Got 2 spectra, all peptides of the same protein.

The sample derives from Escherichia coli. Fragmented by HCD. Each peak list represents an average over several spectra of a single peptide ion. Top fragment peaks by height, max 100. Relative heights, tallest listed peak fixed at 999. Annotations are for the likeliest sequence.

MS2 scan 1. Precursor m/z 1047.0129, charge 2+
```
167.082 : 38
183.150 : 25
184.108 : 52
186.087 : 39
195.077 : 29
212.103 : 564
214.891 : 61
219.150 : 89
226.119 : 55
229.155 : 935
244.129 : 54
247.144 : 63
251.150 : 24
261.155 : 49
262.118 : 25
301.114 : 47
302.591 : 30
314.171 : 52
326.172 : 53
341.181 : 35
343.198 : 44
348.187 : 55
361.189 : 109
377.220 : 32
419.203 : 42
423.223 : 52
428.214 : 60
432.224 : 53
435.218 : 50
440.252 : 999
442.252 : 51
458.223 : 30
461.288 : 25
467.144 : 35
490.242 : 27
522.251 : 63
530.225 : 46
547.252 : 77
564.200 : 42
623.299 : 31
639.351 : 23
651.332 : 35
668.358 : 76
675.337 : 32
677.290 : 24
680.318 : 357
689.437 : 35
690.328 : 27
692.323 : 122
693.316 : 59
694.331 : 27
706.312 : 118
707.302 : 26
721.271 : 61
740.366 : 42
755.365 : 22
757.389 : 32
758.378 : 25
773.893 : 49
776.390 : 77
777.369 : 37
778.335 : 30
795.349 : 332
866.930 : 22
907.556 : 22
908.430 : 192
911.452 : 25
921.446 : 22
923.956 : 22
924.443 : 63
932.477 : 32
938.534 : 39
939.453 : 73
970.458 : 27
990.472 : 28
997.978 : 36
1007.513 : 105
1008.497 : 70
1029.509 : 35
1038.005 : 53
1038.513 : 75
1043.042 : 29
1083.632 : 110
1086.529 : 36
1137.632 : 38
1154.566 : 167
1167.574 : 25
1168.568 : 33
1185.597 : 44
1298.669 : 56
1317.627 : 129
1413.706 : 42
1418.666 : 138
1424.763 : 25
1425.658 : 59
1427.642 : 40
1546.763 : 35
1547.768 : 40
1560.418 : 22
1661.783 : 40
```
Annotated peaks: y2 +NK = 261.155, y3 +S = 348.187, y4 +S = 435.218, y5 +S = 522.251, y6 +T = 623.299, y7 +G = 680.318, y8 +N[Deamidated] = 795.349, y9 +L = 908.430, y10 +V = 1007.513, y11 +F = 1154.566, y12 +Y = 1317.627, y13 +T = 1418.666, y14 +K = 1546.763, y14^2 = 773.893, y15 +D = 1661.783, y16^2 +A = 866.930, y17^2 +N = 923.956, b2 +VF = 247.144, b3 +N = 361.189, b4 +A = 432.224, b5 +D = 547.252, b6 +K = 675.337, b7 +T = 776.390, b8 +Y = 939.453, b9 +F = 1086.529, b10 +V = 1185.597, b11 +L = 1298.669, b12 +N[Deamidated] = 1413.706, y2-NH3 = 244.129, y8-NH3 = 778.335, y10-NH3 = 990.472, b5-NH3 = 530.225, b7-H2O = 758.378, b8-H2O = 921.446, b10-H2O = 1167.574, b10-NH3 = 1168.568, b14-H2O^2 = 777.369, a2 = 219.150, a8 = 911.452, precursor-H2O^2 = 1038.005, precursor-NH3^2 = 1038.513, int NAD = 301.114, y14 isotope = 1547.768
Candidate: VFNADKTYFVLN[Deamidated]GTSSSNK 99%

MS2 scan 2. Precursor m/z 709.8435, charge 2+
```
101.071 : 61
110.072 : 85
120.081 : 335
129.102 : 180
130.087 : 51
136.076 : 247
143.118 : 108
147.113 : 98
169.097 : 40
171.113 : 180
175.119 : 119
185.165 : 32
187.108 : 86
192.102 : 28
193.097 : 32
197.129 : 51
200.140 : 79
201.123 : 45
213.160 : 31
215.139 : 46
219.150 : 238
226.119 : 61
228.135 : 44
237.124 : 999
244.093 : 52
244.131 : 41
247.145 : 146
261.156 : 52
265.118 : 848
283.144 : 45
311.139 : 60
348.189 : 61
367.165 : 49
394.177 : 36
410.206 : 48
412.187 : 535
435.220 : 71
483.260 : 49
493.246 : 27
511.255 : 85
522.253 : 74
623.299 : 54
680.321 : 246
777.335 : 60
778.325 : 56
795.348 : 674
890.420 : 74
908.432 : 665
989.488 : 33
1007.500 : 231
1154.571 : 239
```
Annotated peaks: y1 +K = 147.113, y2 +N = 261.156, y3 +S = 348.189, y4 +S = 435.220, y5 +S = 522.253, y6 +T = 623.299, y7 +G = 680.321, y8 +N[Deamidated] = 795.348, y9 +L = 908.432, y10 +V = 1007.500, y11 +F = 1154.571, b2 +TY = 265.118, b3 +F = 412.187, b4 +V = 511.255, y1-H2O = 129.102, y1-NH3 = 130.087, y2-NH3 = 244.131, y8-H2O = 777.335, y8-NH3 = 778.325, y9-H2O = 890.420, y10-H2O = 989.488, b3-H2O = 394.177, b4-H2O = 493.246, a2 = 237.124, a4 = 483.260, int VL-CO = 185.165, int VL = 213.160, int FV-CO = 219.150, int FV = 247.145, int YF-CO = 283.144, int YF = 311.139, int YFV = 410.206, F immonium = 120.081, Y immonium = 136.076
Candidate: TYFVLN[Deamidated]GTSSSNK 99%

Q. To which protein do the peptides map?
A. Inducible ornithine decarboxylase (speF, P24169).

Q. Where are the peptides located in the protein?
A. VFNADKTYFVLNGTSSSNK (186-204), TYFVLNGTSSSNK (192-204).

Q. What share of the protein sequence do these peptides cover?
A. 19 of its 732 residues (3%).